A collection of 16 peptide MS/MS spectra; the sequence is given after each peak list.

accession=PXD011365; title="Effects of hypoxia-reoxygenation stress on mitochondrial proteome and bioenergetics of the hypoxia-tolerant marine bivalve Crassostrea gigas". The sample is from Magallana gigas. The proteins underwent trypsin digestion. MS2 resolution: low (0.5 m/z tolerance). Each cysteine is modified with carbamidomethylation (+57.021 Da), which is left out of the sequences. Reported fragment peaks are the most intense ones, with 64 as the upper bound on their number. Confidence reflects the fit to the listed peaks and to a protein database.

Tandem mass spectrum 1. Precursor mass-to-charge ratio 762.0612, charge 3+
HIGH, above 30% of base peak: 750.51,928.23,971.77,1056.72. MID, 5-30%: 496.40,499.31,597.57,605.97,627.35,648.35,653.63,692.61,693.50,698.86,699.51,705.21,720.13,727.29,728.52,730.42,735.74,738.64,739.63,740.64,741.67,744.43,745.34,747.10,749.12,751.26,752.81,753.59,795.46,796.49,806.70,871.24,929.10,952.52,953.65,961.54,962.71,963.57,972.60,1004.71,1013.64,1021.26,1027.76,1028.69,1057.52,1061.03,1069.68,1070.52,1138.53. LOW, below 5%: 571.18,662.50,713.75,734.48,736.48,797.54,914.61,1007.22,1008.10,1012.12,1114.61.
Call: ATGLSNEDLDQLQAEIDKVPK
How sure: 0.99
Modified residues: none
Calculated monoisotopic mass: 2283.1594 Da
Interpreted peaks: y6 699.51 | y12++ 692.61 | y13++ 749.12 | y14++ 806.70 | y15++ 871.24 | y16++ 928.23 | y19++ 1056.72 | y20+++ 738.64 | b19++ 1021.26 | b20++ 1069.68 | y17++ or b18++ 971.77

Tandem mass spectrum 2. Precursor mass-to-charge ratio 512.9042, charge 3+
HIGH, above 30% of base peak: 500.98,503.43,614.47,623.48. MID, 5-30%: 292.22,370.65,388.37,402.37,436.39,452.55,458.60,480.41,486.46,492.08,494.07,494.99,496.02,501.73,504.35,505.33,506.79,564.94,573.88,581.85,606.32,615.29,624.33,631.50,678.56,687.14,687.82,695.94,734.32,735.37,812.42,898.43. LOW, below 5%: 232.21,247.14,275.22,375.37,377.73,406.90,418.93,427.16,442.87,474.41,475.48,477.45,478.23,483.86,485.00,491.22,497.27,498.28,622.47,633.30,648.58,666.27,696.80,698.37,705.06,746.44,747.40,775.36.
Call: YKVCDHTEEVEK
How sure: 0.99
Modified residues: only the fixed ones
Calculated monoisotopic mass: 1535.6926 Da
Interpreted peaks: y3 375.37 | y5 633.30 | y6 734.32 | y7++ 436.39 | y9++ 573.88 | y10++ 623.48 | b2 292.22 | b5 666.27 | b11++ 695.94 | y10-H2O++ 614.47

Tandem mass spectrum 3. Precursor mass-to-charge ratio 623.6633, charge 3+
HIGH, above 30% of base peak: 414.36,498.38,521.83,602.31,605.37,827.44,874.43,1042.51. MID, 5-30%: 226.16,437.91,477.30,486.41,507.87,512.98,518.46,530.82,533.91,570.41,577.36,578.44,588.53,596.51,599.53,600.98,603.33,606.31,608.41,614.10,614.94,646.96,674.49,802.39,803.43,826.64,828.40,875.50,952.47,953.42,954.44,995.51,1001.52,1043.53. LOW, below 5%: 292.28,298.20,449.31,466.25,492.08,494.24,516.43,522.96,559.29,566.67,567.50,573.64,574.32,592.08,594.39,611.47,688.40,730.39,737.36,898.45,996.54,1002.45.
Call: KLTYAPEAPAPQPSAEAK
How sure: 0.99
Modified residues: none
Calculated monoisotopic mass: 1867.9680 Da
Interpreted peaks: y6 602.31 | y7 730.39 | y8 827.44 | y8++ 414.36 | y9 898.45 | y10 995.51 | y10++ 498.38 | y11++ 533.91 | y13++ 646.96 | b5 577.36 | b7 803.43 | b8 874.43 | b8++ 437.91 | b9++ 486.41 | b10 1042.51 | b10++ 521.83 | b11++ 570.41 | b16++ 826.64 | b5-H2O 559.29 | b9-H2O 953.42 | b9-H2O++ 477.30 | b10-H2O++ 512.98 | b5 isotope 578.44 | y6 isotope 603.33 | y8 isotope 828.40 | b8 isotope 875.50 | b9-H2O isotope 954.44 | y10 isotope 996.54 | b10 isotope 1043.53

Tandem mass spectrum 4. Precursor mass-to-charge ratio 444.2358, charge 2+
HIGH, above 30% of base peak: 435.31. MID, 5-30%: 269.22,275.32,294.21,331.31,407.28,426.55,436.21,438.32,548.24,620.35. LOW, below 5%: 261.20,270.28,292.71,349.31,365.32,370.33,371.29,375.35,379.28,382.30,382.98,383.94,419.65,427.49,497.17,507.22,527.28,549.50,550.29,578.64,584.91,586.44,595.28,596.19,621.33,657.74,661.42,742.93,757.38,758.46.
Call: EPIICQK
How sure: 0.99
Modified residues: only the fixed ones
Calculated monoisotopic mass: 886.4582 Da
Interpreted peaks: y2 275.32 | y4 548.24 | y5 661.42 | y5++ 331.31

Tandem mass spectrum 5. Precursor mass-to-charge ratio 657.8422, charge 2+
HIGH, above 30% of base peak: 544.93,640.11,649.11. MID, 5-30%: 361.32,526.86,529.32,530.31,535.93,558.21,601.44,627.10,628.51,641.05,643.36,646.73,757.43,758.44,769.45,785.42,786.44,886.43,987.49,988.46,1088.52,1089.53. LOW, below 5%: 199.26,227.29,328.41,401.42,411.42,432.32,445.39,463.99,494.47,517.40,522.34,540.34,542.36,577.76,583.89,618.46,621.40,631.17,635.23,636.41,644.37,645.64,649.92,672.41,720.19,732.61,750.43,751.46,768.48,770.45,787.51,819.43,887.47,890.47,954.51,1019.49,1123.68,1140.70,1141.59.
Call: ILTTENNPAWR
How sure: 0.99
Modified residues: none
Calculated monoisotopic mass: 1313.6728 Da
Interpreted peaks: y2 361.32 | y3 432.32 | y4 529.32 | y5 643.36 | y6 757.43 | y7 886.43 | y8 987.49 | y9 1088.52 | y9++ 544.93 | y10++ 601.44 | b2 227.29 | b5 558.21 | b6 672.41 | b7 786.44 | b9 954.51 | b10 1140.70 | y9-H2O++ 535.93 | b4-H2O 411.42 | b5-H2O 540.34 | b7-H2O 768.48 | b7-NH3 769.45 | a2 199.26 | parent-H2O++ 649.11 | y4 isotope 530.31 | y6 isotope 758.44 | b7-NH3 isotope 770.45 | b7 isotope 787.51 | y7 isotope 887.47 | y8 isotope 988.46 | y9 isotope 1089.53 | b10 isotope 1141.59

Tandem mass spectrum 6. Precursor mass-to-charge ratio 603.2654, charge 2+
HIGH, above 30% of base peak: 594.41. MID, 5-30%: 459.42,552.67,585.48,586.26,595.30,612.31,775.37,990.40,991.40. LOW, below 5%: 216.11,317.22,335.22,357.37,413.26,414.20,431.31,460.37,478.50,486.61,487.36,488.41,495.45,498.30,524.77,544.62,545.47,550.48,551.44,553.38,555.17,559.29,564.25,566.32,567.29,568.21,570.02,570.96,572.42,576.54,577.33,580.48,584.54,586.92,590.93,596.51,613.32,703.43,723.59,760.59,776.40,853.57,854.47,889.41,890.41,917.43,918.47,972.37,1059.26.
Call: TNTNYGGYGMK
How sure: 0.99
Modified residues: none
Calculated monoisotopic mass: 1204.5183 Da
Protein match: Putative serine protease K12H4.7 (CGI_10015957, K1RCX2)
Interpreted peaks: y5 555.17 | y6 612.31 | y7 775.37 | y8 889.41 | y9 990.40 | y10++ 552.67 | b2 216.11 | b5-NH3 577.33 | parent-H2O++ 594.41 | y6 isotope 613.32 | y7 isotope 776.40 | y8 isotope 890.41 | y9 isotope 991.40

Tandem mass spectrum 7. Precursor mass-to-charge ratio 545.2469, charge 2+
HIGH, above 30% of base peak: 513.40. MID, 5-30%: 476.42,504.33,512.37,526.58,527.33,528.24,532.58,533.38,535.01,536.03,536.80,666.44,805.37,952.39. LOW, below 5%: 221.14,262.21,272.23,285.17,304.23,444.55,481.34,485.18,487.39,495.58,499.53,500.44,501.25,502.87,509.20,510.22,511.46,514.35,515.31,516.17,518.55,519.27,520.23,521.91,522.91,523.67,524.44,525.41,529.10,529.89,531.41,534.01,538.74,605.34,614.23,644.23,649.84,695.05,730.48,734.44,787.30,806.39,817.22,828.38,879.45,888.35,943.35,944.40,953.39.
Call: HM(+15.99)AEETLDK
How sure: 0.99
Modified residues: oxidation on M2
Calculated monoisotopic mass: 1088.4808 Da
Interpreted peaks: y7 805.37 | y8 952.39 | b2 285.17 | b4 485.18 | b5 614.23 | b7 828.38 | b8 943.35 | parent-H2O++ 536.03 | y7 isotope 806.39 | b8 isotope 944.40 | y8 isotope 953.39

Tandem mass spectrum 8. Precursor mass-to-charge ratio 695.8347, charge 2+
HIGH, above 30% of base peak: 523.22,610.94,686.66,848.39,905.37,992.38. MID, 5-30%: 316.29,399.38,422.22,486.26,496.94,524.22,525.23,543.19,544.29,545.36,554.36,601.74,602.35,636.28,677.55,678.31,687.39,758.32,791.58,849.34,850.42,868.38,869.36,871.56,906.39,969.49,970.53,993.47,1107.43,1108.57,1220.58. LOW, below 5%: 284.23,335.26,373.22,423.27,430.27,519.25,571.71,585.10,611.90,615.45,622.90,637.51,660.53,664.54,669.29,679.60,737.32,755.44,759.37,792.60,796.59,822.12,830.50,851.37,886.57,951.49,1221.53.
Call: AVLDSGPDITSCR
How sure: 0.99
Modified residues: only the fixed ones
Calculated monoisotopic mass: 1389.6558 Da
Protein match: Fibronectin type-III domain-containing protein (CGI_10002505, K1PTQ6)
Interpreted peaks: y2 335.26 | y3 422.22 | y4 523.22 | y5 636.28 | y7 848.39 | y8 905.37 | y9 992.38 | y9++ 496.94 | y10 1107.43 | y10++ 554.36 | y11 1220.58 | y11++ 610.94 | b3 284.23 | b4 399.38 | b5 486.26 | b6 543.19 | b8 755.44 | b9 868.38 | b10 969.49 | y11-H2O++ 601.74 | b8-H2O 737.32 | b10-H2O 951.49 | parent-H2O++ 686.66 | y3 isotope 423.27 | y4 isotope 524.22 | b6 isotope 544.29 | y7 isotope 849.34 | b9 isotope 869.36 | y8 isotope 906.39 | b10 isotope 970.53 | y9 isotope 993.47 | y10 isotope 1108.57 | y11 isotope 1221.53

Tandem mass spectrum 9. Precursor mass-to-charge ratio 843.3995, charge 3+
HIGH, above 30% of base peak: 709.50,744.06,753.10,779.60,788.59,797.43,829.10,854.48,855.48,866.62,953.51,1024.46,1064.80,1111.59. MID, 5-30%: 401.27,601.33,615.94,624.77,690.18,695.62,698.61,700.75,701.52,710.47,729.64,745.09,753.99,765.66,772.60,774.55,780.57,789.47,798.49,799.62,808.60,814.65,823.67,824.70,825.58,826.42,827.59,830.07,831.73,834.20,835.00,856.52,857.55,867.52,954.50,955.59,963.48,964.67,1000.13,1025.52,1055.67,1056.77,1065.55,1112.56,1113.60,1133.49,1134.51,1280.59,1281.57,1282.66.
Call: AASTLREDCEFHSAVGPVAEPER
How sure: 0.99
Modified residues: only the fixed ones
Calculated monoisotopic mass: 2527.1762 Da
Interpreted peaks: y3 401.27 | y5 601.33 | y7 797.43 | y8 854.48 | y9 953.51 | y10 1024.46 | y11 1111.59 | y12++ 624.77 | y13++ 698.61 | b10 1133.49 | b11 1280.59 | b12++ 709.50 | b13++ 753.10 | b14++ 788.59 | b16++ 866.62 | b18++ 964.67 | b19++ 1000.13 | b20++ 1064.80 | y12-H2O++ 615.94 | b8-H2O 826.42 | b13-H2O++ 744.06 | b15-H2O++ 829.10 | b20-H2O++ 1055.67 | y7 isotope 798.49 | b8-H2O isotope 827.59 | y8 isotope 855.48 | y9 isotope 954.50 | y10 isotope 1025.52 | y11 isotope 1112.56 | b10 isotope 1134.51 | b11 isotope 1281.57

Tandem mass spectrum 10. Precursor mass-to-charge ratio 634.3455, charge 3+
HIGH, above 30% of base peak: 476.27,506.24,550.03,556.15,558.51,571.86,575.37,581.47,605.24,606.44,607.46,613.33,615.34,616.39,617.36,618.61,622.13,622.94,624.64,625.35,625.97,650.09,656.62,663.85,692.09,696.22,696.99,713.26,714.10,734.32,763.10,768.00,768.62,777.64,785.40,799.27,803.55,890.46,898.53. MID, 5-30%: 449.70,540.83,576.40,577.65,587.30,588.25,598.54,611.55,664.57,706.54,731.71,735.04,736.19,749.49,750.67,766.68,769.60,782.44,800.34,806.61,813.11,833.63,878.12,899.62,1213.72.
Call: DVEKAIEILSDIVQNSK
How sure: 0.99
Modified residues: none
Calculated monoisotopic mass: 1900.0153 Da
Interpreted peaks: y4 476.27 | y5 575.37 | y7 803.55 | y8 890.46 | b7 785.40 | b8 898.53 | b8++ 449.70 | b9++ 506.24 | b10++ 550.03 | b11 1213.72 | b11++ 607.46 | b12++ 663.85 | b14++ 777.64 | b16++ 878.12 | y13-H2O++ 706.54 | b10-H2O++ 540.83 | b11-H2O++ 598.54 | y5 isotope 576.40 | b8 isotope 899.62

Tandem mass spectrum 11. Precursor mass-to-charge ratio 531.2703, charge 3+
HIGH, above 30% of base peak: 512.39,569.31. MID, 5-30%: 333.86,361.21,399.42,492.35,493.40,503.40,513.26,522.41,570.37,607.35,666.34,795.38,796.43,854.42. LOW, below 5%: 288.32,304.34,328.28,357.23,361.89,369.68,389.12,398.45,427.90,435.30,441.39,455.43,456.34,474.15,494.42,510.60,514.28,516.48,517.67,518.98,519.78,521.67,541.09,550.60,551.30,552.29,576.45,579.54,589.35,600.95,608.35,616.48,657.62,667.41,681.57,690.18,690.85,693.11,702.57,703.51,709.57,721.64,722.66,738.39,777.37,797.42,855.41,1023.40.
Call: VLDLQPMGMDGFLR
How sure: 0.99
Modified residues: none
Calculated monoisotopic mass: 1590.7898 Da
Interpreted peaks: y2 288.32 | y3 435.30 | y4 492.35 | y5 607.35 | y6 738.39 | y7 795.38 | y9++ 512.39 | y10++ 576.45 | b3 328.28 | b4 441.39 | b5 569.31 | b6 666.34 | b8 854.42 | y5-H2O 589.35 | y7-H2O 777.37 | y9-H2O++ 503.40 | y5 isotope 608.35 | b6 isotope 667.41 | y7 isotope 796.43 | b8 isotope 855.41

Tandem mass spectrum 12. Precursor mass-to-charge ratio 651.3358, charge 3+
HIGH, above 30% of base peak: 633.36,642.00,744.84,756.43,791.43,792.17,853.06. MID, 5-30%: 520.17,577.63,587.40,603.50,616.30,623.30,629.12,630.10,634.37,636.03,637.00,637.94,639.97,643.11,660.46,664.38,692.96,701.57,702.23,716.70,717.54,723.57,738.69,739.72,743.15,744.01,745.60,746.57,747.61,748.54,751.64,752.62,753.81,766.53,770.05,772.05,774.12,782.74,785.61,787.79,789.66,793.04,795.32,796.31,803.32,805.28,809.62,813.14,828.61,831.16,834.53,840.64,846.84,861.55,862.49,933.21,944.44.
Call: SCVIAHEFFDILPIYK
How sure: 0.98
Modified residues: only the fixed ones
Calculated monoisotopic mass: 1950.9914 Da
Interpreted peaks: y4 520.17 | y5 633.36 | y6 746.57 | y7 861.55 | y14++ 853.06 | y15++ 933.21 | b8 944.44 | b11++ 660.46 | b13-H2O++ 756.43 | y5 isotope 634.37 | y6 isotope 747.61 | y7 isotope 862.49

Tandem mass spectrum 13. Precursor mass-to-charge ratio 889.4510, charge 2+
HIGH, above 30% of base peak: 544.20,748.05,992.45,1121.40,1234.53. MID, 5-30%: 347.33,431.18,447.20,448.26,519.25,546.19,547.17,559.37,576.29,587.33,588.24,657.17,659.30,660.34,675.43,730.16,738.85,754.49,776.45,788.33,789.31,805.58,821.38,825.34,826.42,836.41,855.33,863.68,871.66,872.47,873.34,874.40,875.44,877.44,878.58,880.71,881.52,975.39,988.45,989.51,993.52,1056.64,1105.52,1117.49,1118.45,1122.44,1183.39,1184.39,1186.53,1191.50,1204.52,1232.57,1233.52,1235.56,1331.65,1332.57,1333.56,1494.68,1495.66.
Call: SPVYVDENSDLTLVAR
How sure: 0.90
Modified residues: none
Calculated monoisotopic mass: 1776.8894 Da
Protein match: Aldehyde dehydrogenase family 3 member B1 (CGI_10018576, K1QKJ0)
Interpreted peaks: y5 559.37 | y8 874.40 | y9 988.45 | y10 1117.49 | y11 1232.57 | y12 1331.65 | y13 1494.68 | y13++ 748.05 | b4 447.20 | b5 546.19 | y13-H2O++ 738.85 | y14-H2O++ 788.33 | a11 1191.50 | parent-H2O++ 880.71 | b5 isotope 547.17 | y8 isotope 875.44 | y9 isotope 989.51

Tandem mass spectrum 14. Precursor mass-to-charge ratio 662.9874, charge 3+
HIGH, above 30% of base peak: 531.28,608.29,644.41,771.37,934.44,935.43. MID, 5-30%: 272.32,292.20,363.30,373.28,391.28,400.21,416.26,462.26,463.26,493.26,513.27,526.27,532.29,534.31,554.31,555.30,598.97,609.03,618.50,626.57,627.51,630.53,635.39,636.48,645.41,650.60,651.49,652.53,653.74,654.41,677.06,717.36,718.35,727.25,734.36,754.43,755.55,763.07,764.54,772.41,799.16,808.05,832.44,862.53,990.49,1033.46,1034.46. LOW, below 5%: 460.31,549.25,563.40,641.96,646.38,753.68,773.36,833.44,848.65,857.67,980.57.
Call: CLVSPNTPQQQVTACQR
How sure: 0.99
Modified residues: only the fixed ones
Calculated monoisotopic mass: 1985.9411 Da
Interpreted peaks: y3 463.26 | y4 534.31 | y5 635.39 | y6 734.36 | y7 862.53 | y8 990.49 | y10++ 608.29 | y13++ 764.54 | y14++ 808.05 | y15++ 857.67 | b3 373.28 | b4 460.31 | b10++ 563.40 | b11++ 627.51 | b12++ 677.06 | b14++ 763.07 | y6-NH3 717.36 | b6-NH3 654.41 | b10-H2O++ 554.31 | y5 isotope 636.48

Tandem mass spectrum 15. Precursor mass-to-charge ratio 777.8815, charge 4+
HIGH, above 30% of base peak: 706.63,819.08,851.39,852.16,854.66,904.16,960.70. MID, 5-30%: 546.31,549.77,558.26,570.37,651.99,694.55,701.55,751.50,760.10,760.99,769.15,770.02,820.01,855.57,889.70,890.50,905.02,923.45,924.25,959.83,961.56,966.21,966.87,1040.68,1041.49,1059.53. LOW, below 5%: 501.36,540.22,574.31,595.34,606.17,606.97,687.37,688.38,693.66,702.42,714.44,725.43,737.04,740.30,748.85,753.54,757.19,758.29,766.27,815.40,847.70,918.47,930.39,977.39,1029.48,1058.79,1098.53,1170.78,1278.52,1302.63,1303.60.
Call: VIETDPNPYCIVAPDTVIHCEGEPVKR
How sure: 0.90
Modified residues: only the fixed ones
Calculated monoisotopic mass: 3107.5056 Da
Interpreted peaks: y14++ 819.08 | y15++ 854.66 | y16++ 904.16 | y17++ 960.70 | y18++ 1040.68 | y20++ 1170.78 | y22+++ 851.39 | y23+++ 889.70 | y24+++ 923.45 | y25+++ 966.21 | b5 558.26 | b7 769.15 | b9 1029.48 | b11 1302.63 | b11++ 651.99 | b12++ 701.55 | b7 isotope 770.02 | b11 isotope 1303.60

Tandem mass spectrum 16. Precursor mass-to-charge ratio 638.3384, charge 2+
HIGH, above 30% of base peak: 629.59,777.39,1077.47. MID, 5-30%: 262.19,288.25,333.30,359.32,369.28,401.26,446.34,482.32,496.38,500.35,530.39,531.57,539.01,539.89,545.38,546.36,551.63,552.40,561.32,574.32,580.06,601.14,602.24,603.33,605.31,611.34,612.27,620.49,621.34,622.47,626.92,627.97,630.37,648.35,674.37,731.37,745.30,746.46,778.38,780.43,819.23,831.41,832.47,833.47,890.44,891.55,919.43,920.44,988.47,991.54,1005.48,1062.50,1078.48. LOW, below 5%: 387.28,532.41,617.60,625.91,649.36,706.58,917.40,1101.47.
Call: VVSASSAEWAIR
How sure: 0.99
Modified residues: none
Calculated monoisotopic mass: 1274.6619 Da
Interpreted peaks: y2 288.25 | y3 359.32 | y4 545.38 | y5 674.37 | y6 745.30 | y7 832.47 | y8 919.43 | y10 1077.47 | b7 602.24 | b8 731.37 | b9 917.40 | b10 988.47 | b11 1101.47 | a7 574.32 | parent-H2O++ 629.59 | y6 isotope 746.46 | y7 isotope 833.47 | y8 isotope 920.44 | y10 isotope 1078.48